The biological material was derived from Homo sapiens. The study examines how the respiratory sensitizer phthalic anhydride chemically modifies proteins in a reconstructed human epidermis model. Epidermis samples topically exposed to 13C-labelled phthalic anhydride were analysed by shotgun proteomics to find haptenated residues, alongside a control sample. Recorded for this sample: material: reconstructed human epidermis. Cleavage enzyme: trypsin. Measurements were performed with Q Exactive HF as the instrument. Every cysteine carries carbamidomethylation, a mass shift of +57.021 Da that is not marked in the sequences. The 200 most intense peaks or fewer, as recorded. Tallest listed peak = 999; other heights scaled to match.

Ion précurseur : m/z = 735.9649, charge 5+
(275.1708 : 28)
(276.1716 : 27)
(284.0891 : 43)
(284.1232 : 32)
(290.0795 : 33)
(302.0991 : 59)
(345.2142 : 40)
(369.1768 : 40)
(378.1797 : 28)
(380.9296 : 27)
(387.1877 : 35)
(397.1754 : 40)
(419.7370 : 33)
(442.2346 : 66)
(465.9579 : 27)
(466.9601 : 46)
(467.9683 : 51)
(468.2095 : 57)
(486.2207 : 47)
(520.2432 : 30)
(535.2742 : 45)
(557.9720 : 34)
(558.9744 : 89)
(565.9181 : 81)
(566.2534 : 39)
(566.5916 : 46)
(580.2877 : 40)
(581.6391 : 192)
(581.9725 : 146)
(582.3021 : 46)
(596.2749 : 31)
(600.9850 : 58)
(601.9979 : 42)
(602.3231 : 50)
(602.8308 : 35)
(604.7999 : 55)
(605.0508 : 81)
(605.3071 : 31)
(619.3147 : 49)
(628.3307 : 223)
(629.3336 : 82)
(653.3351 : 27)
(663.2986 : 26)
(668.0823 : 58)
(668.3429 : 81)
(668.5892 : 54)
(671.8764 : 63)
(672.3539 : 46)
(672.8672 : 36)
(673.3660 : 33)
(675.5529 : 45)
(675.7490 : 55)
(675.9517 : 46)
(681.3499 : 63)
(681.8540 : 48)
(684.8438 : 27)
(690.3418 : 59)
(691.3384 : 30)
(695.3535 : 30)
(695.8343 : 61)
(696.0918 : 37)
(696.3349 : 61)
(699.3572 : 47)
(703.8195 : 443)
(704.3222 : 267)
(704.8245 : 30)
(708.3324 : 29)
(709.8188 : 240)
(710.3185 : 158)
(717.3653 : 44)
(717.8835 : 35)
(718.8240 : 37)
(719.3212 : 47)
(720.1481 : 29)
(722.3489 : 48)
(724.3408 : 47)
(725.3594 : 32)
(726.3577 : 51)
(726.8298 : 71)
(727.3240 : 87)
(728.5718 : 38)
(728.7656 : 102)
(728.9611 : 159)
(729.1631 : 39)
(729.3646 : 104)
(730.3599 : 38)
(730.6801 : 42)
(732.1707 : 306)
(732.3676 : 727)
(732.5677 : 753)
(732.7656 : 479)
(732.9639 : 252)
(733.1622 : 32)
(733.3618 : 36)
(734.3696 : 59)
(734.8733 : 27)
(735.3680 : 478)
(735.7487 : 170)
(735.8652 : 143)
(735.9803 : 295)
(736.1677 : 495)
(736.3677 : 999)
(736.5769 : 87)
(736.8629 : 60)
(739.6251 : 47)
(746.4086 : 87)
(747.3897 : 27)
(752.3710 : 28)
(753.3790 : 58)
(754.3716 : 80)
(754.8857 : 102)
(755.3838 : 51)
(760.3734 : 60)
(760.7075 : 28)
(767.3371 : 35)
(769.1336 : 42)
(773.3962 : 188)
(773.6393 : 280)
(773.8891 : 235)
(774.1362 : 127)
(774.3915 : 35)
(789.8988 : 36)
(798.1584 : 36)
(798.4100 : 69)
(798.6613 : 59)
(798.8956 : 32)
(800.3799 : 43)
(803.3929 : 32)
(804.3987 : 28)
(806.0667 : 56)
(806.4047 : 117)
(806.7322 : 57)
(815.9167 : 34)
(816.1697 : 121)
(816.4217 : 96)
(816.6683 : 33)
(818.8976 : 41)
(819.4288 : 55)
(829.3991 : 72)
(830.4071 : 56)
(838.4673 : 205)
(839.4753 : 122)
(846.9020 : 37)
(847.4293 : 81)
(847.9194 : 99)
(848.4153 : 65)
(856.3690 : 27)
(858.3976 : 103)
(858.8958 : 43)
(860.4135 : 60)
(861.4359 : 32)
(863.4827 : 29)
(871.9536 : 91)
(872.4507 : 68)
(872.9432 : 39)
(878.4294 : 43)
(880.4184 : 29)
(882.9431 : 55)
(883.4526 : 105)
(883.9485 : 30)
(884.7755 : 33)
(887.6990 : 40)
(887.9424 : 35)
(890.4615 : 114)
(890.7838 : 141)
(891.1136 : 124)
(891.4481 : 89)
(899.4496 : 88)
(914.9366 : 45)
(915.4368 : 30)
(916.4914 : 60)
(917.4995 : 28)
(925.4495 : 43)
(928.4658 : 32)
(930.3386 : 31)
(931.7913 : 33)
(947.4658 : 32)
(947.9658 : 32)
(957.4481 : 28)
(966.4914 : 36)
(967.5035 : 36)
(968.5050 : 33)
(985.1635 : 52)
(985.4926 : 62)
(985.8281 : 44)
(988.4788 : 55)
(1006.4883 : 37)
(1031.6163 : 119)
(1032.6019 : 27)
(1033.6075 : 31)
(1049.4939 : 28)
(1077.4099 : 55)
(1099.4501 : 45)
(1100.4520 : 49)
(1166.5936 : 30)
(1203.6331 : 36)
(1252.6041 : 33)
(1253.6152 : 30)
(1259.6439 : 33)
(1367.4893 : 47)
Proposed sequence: EGDIAVHGVQPGVHEAGKEAGQFGQGVHHTLEQAGK as its M+1 isotope
How sure: about even, 60%
Competing matches: EGDIAVHGVQPGVHEAGKEAGQ(deam)FGQGVHHTLEQAGK - less likely, 20%; something else - less likely, 20%
Measured neutral mass: 3674.788 Da (M+1 peak)
What each peak is, assuming the first: 732.5677 p-NH3^5 isotope | 732.3676 p-NH3^5 | 732.7656 p-NH3^5 2nd isotope | 732.1707 p-H2O^5 | 732.9639 p-NH3^5 3rd isotope | 628.3307 y6-NH3 | 806.4047 y23+++ isotope | 890.4615 y26+++ | 883.4526 y8 | 754.8857 y14++ | 746.4086 y7 | 629.3336 y6-NH3 isotope | 847.4293 y16++ | 754.3716 b15-H2O++ | 442.2346 y8++ | 681.3499 y13++ | 985.4926 y29+++ isotope | 860.4135 b9-H2O | 760.3734 y22+++ | 302.0991 b3 | 690.3418 b14-NH3++ | 468.2095 b5-H2O | 806.7322 y23+++ 2nd isotope | 806.0667 y23+++ | 988.4788 b10-H2O | 882.9431 y17++ | 675.7490 y33^5 isotope | 985.1635 y29+++ | 755.3838 y14++ isotope | 681.8540 y13++ isotope | 722.3489 b7 | 486.2207 b5 | 672.3539 y13-H2O++ | 675.9517 y33^5 2nd isotope | 675.5529 y33^5 | 717.3653 y21+++ | 985.8281 y29+++ 2nd isotope | 284.0891 b3-H2O | 878.4294 b9 | 818.8976 b17-NH3++ | 397.1754 b4-H2O | 580.2877 y11-NH3++ | 1006.4883 b10 | 789.8988 b16-H2O++ | 1259.6439 b13 | 947.4658 y18++ | 798.8956 b16++ | 947.9658 y18++ isotope | 760.7075 y22+++ isotope | 275.1708 y3